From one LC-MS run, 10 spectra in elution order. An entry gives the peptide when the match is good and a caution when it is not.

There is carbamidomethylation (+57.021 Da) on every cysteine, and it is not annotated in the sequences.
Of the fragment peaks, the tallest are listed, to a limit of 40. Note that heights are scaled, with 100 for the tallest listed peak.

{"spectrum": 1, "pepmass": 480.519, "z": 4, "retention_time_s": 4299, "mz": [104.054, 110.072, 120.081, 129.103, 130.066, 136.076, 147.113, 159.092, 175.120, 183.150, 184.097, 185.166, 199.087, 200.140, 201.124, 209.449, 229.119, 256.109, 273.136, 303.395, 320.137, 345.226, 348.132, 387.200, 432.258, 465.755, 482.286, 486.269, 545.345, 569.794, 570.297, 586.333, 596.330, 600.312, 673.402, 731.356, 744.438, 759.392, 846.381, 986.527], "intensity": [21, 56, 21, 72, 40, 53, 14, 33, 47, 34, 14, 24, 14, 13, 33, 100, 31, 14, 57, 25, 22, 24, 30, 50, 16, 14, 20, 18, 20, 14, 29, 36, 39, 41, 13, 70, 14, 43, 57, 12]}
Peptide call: KPIGQHTGINIYNHGLR picked at isotope +1
Confidence: 90%
Source protein: Cysteine--tRNA ligase (CysRS-m, Q7K3P0)
Order not shown by the fragments: K1-I9, N10-I11, G15-L16
Fragment assignments: immonium H at 110.072 | immonium Y at 136.076 | y1 at 175.120 | y3 at 345.226 | y4 at 482.286 | y5 at 596.330 | y6 at 759.392 | y8 at 986.527

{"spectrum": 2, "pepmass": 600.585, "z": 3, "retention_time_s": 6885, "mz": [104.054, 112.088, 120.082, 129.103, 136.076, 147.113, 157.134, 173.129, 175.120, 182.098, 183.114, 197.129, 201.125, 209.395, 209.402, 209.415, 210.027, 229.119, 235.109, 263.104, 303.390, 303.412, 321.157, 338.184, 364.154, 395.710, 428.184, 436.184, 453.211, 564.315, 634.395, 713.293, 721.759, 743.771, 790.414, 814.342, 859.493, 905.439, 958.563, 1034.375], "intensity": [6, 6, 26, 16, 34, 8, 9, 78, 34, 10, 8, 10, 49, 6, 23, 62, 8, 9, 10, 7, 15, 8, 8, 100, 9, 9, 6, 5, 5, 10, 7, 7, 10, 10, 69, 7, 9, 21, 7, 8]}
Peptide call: SLLPYDQMTMEDYR with a calcium ion in place of two protons (+37.947 Da) (unlocalised)
Confidence: 90%
Source protein: ATP synthase subunit d, mitochondrial (ATPsynD, Q24251)
Fragment assignments: immonium M at 104.054 | immonium R-17 at 112.088 | immonium Y at 136.076 | a2 at 173.129 | y1 at 175.120 | b2-18 at 183.114 | b2 at 201.125 | y2-17 at 321.157 | y2 at 338.184 | y3-17 at 436.184 | y3 at 453.211 | y5 at 713.293 | y11^2 at 743.771 | y6 at 814.342

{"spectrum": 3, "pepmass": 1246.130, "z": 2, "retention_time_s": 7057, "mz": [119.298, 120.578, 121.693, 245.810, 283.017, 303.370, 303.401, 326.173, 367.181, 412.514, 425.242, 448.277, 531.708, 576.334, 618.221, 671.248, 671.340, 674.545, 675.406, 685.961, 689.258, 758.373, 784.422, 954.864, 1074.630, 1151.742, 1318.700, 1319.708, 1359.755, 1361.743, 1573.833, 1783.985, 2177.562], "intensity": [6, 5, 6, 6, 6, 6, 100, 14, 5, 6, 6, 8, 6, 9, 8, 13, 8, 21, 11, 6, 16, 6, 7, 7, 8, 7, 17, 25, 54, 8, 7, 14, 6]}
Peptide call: TDMGGSSAPLDVPTSTGQIVQTISK picked at isotope +1
Confidence: 90%
Source protein: LD36273p (sni, Q9W3H4)
Order not shown by the fragments: T1-A8, P9-L10, D11-V12, P13-S15, T16-I19, T22-K25
Fragment assignments: internal-PLD at 326.173 | internal-PLDV at 425.242 | y4 at 448.277 | y5 at 576.334 | b7-18 at 618.221 | y6 at 675.406 | b8-18 at 689.258 | y10 at 1074.630 | y13 at 1359.755 | y15 at 1573.833 | y17 at 1783.985

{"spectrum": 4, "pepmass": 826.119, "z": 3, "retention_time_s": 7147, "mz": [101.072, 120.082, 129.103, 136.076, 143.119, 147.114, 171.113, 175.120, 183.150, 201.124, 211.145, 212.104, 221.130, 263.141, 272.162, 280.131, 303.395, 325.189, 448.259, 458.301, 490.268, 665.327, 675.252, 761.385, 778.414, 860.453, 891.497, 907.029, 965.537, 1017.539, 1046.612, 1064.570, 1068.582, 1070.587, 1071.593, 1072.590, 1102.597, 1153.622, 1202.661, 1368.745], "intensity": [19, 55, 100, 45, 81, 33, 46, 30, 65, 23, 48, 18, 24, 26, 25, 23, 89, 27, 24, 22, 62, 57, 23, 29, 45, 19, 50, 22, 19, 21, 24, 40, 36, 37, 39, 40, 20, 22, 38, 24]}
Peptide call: GITFEDVRVPKENVLIGEGAGFK picked at isotope +1
Confidence: 90%
Source protein: Medium-chain specific acyl-CoA dehydrogenase, mitochondrial (Mcad, Q9VSA3)
Order not shown by the fragments: G1-I2, F4-D6, V7-V9, P10-V14, G17-F22
Fragment assignments: immonium F at 120.082 | y1-18 at 129.103 | a2 at 143.119 | y1 at 147.114 | b2 at 171.113 | b3 at 272.162 | y7 at 665.327 | y8-17 at 761.385 | y8 at 778.414 | y9 at 891.497 | y17^2 at 907.029 | b9 at 1017.539 | y20^2 at 1102.597

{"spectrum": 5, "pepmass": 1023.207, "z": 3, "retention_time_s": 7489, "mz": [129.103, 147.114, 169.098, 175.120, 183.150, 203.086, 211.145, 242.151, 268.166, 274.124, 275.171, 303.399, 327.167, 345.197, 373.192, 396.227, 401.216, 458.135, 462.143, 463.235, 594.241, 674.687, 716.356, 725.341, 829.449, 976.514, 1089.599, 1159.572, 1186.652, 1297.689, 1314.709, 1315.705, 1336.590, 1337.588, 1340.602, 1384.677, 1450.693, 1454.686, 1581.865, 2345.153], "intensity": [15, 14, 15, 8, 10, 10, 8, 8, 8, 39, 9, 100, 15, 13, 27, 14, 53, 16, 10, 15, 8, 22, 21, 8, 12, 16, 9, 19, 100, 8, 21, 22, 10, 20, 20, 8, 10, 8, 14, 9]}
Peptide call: MAAVVDEVEKSPQTPAVQPIFITVDPER picked at isotope +1
Confidence: 99%
Source protein: AT19154p (Scox, Q9VMX4)
Order not shown by the fragments: M1-A2, V5-S11, P12-Q13, P15-V17, T23-D25, P26-E27
Fragment assignments: internal-PA at 169.098 | y1 at 175.120 | internal-PI-28 at 183.150 | b2 at 203.086 | internal-PI at 211.145 | internal-AAV at 242.151 | internal-PAV at 268.166 | b3 at 274.124 | internal-PQT at 327.167 | a4 at 345.197 | b4 at 373.192 | internal-PAVQ at 396.227 | y3 at 401.216 | y6 at 716.356 | y7 at 829.449 | y8 at 976.514 | y9 at 1089.599 | b11 at 1159.572 | y10 at 1186.652 | y11-17 at 1297.689 | y11 at 1314.709 | y11 isotope at 1315.705 | b13 at 1384.677 | y14 at 1581.865

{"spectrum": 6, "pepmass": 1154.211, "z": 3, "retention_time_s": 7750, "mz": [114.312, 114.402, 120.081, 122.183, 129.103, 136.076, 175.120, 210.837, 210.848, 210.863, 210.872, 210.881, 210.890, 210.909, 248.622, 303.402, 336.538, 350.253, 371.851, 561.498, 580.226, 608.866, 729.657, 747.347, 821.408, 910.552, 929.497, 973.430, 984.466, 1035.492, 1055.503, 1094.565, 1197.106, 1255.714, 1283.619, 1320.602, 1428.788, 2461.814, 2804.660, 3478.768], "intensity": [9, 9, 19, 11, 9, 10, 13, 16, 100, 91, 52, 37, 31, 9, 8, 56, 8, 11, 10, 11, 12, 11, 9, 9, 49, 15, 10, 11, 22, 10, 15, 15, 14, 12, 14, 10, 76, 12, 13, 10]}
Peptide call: TSDFEKLPDKPGDEELDM(+15.99)LDLAYELTDTSR picked at isotope +1
Confidence: 55%
Not ruled out: other (45%)
Fragment assignments: immonium F at 120.081 | immonium Y at 136.076 | y1 at 175.120 | b5 at 580.226 | b7 at 821.408 | y8 at 984.466 | y9 at 1055.503 | y11 at 1283.619

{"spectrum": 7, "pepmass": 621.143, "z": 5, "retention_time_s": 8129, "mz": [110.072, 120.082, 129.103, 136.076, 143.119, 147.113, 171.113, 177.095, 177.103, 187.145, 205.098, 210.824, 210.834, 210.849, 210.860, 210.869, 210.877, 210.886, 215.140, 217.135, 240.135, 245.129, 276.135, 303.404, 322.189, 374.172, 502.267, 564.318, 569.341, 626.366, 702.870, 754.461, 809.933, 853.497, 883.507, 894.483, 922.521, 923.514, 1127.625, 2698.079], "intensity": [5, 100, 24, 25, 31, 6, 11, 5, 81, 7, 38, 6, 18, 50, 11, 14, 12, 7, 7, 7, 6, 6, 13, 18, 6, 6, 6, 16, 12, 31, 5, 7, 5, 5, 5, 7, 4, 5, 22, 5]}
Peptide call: GFAVTLAHIFKEPATINYPFEKGPLSPR picked at isotope +1
Confidence: 90%
Source protein: NADH dehydrogenase (ubiquinone) 23 kDa subunit (ND-23, Q9VF27)
Order not shown by the fragments: G1-F2, V4-A14, T15-I16, N17-Y18, P19-F20, P24-R28
Fragment assignments: immonium H at 110.072 | immonium F at 120.082 | immonium Y at 136.076 | internal-AV-28 at 143.119 | internal-AV at 171.113 | a2 at 177.103 | internal-TL-28 at 187.145 | b2 at 205.098 | internal-TL at 215.140 | internal-PF-28 at 217.135 | internal-PF at 245.129 | b3 at 276.135 | internal-LAH at 322.189 | internal-PFE at 374.172 | internal-FKEP at 502.267 | y10^2 at 564.318 | y5 at 569.341 | y6 at 626.366 | y12^2 at 702.870 | y7 at 754.461 | y14^2 at 809.933 | y8 at 883.507 | y10 at 1127.625

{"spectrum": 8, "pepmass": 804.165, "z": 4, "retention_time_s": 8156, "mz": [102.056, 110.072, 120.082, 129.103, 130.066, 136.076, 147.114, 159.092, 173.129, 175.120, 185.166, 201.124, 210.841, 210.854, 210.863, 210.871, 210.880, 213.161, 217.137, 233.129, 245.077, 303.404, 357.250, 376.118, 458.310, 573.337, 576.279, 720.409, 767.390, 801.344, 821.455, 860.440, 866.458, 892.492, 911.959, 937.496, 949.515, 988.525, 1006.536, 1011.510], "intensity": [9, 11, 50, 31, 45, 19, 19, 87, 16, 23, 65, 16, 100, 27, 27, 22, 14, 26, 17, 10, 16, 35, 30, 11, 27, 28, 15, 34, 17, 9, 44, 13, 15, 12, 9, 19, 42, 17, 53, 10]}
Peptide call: ISPYVTHKFNNLYSLENWGGATFDVALR picked at isotope +1
Confidence: 60%
Not ruled out: ISPYVTHKFNN(+0.98)LYSLENWGGATFDVALR (10%); ISPYVTHKFN(+0.98)NLYSLENWGGATFDVALR (10%); ISPYVTHKFNNLYSLEN(+0.98)WGGATFDVALR (5%)
Source protein: Pyruvate carboxylase (Pcb, Q0E9E2)
Fragment assignments, assuming the first: immonium E at 102.056 | immonium H at 110.072 | immonium F at 120.082 | immonium Y at 136.076 | immonium W at 159.092 | a2 at 173.129 | y1 at 175.120 | b2 at 201.124 | y4 at 458.310 | y5 at 573.337 | y6 at 720.409 | y7 at 821.455 | y8 at 892.492 | y9 at 949.515 | y10-18 at 988.525 | y10 at 1006.536

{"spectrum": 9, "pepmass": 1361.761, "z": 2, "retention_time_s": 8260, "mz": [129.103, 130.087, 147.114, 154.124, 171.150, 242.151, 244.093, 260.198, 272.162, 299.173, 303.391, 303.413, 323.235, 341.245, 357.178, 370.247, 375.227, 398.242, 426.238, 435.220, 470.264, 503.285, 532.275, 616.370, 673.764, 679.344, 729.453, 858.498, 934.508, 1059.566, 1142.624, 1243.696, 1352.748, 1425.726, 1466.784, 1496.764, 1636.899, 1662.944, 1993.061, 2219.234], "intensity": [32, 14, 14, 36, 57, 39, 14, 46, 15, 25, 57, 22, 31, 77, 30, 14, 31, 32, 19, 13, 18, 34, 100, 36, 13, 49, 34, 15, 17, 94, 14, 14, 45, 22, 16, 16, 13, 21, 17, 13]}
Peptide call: TGIATLTMNRPPVNGLNLELLQDLK picked at isotope +1
Confidence: 99%
Source protein: Enoyl-CoA delta isomerase 1, mitochondrial (Dmel\CG4598, Q9VL68)
Order not shown by the fragments: T1-I3, A4-R10, P11-V13, G15-L16, N17-L18
Fragment assignments: y1-18 at 129.103 | y1-17 at 130.087 | y1 at 147.114 | internal-GIA at 242.151 | y2 at 260.198 | b3 at 272.162 | internal-NLE at 357.178 | y3 at 375.227 | internal-GLNL at 398.242 | b5-18 at 426.238 | internal-LNLE at 470.264 | y4 at 503.285 | y5 at 616.370 | y6 at 729.453 | y7 at 858.498 | b10 at 1059.566 | b13 at 1352.748 | b14 at 1466.784 | b16 at 1636.899 | y15 at 1662.944 | b19 at 1993.061 | b21 at 2219.234

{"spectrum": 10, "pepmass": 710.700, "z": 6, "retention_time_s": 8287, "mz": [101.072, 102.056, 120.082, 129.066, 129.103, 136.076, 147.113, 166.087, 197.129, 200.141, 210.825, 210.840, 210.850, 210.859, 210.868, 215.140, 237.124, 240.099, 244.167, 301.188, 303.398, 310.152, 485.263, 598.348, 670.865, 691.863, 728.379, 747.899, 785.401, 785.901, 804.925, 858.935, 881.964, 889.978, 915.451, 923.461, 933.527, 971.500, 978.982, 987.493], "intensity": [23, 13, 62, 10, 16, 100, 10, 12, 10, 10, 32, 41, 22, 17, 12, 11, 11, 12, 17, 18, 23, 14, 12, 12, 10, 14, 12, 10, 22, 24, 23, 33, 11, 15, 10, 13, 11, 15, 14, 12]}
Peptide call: TAHKNGTTLKEEAINLGYLTEQQFNDWVRPEQMLGPK picked at isotope +2
Confidence: 65%
Not ruled out: TAHKNGTTLKEEAINLGYLTEQQ(+0.98)FNDWVRPEQMLGPK picked at isotope +1 (15%); TAHKNGTTLKEEAINLGYLTEQ(+0.98)QFNDWVRPEQMLGPK picked at isotope +1 (5%); TAHKNGTTLKEEAINLGYLTEQQFN(+0.98)DWVRPEQMLGPK picked at isotope +1 (5%)
Source protein: fumarate hydratase (Fum1, Q8SXM1)
Fragment assignments, assuming the first: immonium Q at 101.072 | immonium E at 102.056 | immonium F at 120.082 | y1-18 at 129.103 | immonium Y at 136.076 | y1 at 147.113 | internal-TL-18 at 197.129 | internal-TL at 215.140 | y2 at 244.167 | y3 at 301.188 | b3 at 310.152 | y11^2 at 670.865 | y12^2 at 728.379 | b14^2 at 747.899 | y13^2 at 785.401 | y13^2 isotope at 785.901 | b15^2 at 804.925 | y14^2 at 858.935 | b17^2 at 889.978

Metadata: Sample from Drosophila melanogaster. Proteolysis: trypsin. Frag. method: HCD.